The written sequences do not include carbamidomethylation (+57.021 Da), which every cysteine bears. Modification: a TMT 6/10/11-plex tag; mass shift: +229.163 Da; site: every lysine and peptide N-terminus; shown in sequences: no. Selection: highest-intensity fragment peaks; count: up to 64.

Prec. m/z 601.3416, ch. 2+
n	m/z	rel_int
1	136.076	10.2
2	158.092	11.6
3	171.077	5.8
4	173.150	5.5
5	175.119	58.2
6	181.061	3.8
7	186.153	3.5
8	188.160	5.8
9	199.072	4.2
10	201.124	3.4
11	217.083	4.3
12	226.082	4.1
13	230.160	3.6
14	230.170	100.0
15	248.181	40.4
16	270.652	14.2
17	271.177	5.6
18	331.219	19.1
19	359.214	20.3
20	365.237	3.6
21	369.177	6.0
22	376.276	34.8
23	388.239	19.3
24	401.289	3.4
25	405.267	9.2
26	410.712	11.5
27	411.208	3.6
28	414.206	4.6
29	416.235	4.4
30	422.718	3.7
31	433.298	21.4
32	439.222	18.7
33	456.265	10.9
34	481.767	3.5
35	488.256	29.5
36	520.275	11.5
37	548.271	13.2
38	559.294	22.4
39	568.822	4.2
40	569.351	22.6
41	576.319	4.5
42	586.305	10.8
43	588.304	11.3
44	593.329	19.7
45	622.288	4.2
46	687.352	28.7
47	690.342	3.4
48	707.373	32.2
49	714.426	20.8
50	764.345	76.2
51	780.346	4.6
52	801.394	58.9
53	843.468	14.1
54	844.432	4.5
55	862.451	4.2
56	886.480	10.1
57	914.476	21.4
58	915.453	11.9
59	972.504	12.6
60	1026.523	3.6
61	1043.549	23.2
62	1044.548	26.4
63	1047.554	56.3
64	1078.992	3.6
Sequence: EEAQNLIR
P(correct): 99%
Precursor mass error: +1.8 ppm
Share of listed intensity explained: 40%
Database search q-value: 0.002
Protein's organism: Homo sapiens
Order not shown by the fragments: none
Interpreted peaks:
175.119: y1+
401.289: y3+
714.426: y6+
843.468: y7+
359.214: b1+
488.256: b2+
559.294: b3+
687.352: b4+
801.394: b5+
914.476: b6+
158.092: y1-NH3+
271.177: y2-NH3+
331.219: a1+
886.480: a6+
230.170: cleaved tag

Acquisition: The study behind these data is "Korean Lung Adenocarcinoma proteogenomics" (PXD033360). Sample species: Homo sapiens. Recorded for this sample: material: lung tissue; clinical group: never-smoker lung adenocarcinoma without EGFR or ALK alteration; extract: tryptic peptides, high-pH reversed-phase fraction, global proteome; fraction: 19. Digestion enzyme: trypsin. The instrument was Q Exactive, and the fragmentation method was HCD.